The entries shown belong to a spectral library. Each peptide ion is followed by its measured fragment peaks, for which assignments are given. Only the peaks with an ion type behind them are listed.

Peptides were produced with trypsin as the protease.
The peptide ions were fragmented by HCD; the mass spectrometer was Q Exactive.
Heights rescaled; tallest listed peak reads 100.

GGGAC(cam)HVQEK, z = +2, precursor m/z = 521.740
147.11/100 y1; 129.10/87 y1-H2O; 464.72/71 y8 2+; 639.26/61 b7; 503.29/55 y4; 215.11/54 a4; 258.14/54 y2-H2O; 493.23/50 y9 2+
640.34/50 y5; 800.37/47 y6; 172.07/47 b3; 84.08/46 imm K-NH3; 130.09/43 y1-NH3; 276.15/42 y2; 101.07/41 imm Q; 404.21/41 y3
896.37/39 b9; 436.21/37 y7 2+; 540.19/37 b6; 243.11/35 b4; 400.69/35 y6 2+; 767.33/34 b8; 513.23/29 precursor-NH3 2+; 115.05/25 b2
386.20/24 y3-H2O; 133.04/23 imm C(cam); 512.20/22 a6; 387.19/22 y3-NH3; 186.09/19 internal-GGA
ID confidence: almost certain, 99%

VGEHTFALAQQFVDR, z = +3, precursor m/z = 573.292
120.08/100 imm F; 536.28/85 y4; 664.34/71 y5; 742.35/59 b7; 855.43/54 b8; 175.12/53 y1; 792.40/38 y6; 926.47/34 b9
775.38/31 y6-NH3; 389.22/27 y3; 200.10/22 internal-AQ; 647.32/21 y5-NH3; 290.15/20 y2; 863.44/18 y7; 387.70/17 y6-H2O 2+
ID confidence: almost certain, 99%

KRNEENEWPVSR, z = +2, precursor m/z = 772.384
763.87/100 precursor-NH3 2+; 175.12/85 y1; 763.38/46 precursor-H2O 2+; 708.35/42 y11 2+; 644.36/32 y5; 754.35/27 b6-NH3; 900.42/26 b7; 262.15/18 y2
1259.56/8 y10; 528.29/8 b4; 640.31/8 b5-NH3; 887.43/8 y7
ID confidence: almost certain, 99%

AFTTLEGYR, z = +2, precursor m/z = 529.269
191.12/100 a2; 120.08/86 imm F; 839.42/71 y7; 86.10/68 imm L/I; 637.33/44 y5; 738.38/42 y6; 219.11/41 b2; 524.25/40 y4
395.20/28 y3; 175.12/20 y1; 520.27/15 precursor-H2O 2+; 484.74/14 y8-H2O 2+; 187.14/13 internal-TL-CO; 185.09/10 internal-TT-H2O; 320.16/9 b3; 403.20/9 b4-H2O
411.21/9 y7-H2O 2+; 84.04/8 imm E-H2O; 74.06/8 imm T; 215.14/8 internal-TL; 203.10/7 internal-TT
ID confidence: almost certain, 99%

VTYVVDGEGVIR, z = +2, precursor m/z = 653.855
844.45/100 y8; 136.08/67 imm Y; 745.38/61 y7; 346.18/52 b3-H2O; 630.35/38 y6; 943.52/36 y9; 235.14/35 internal-YV-CO; 1106.58/35 y10
173.13/28 a2; 364.19/27 b3; 201.12/24 b2; 175.12/19 y1; 263.14/18 internal-YV; 463.26/17 b4; 265.12/13 internal-TY; 435.26/12 a4
444.29/10 y4; 183.11/10 b2-H2O
ID confidence: almost certain, 99%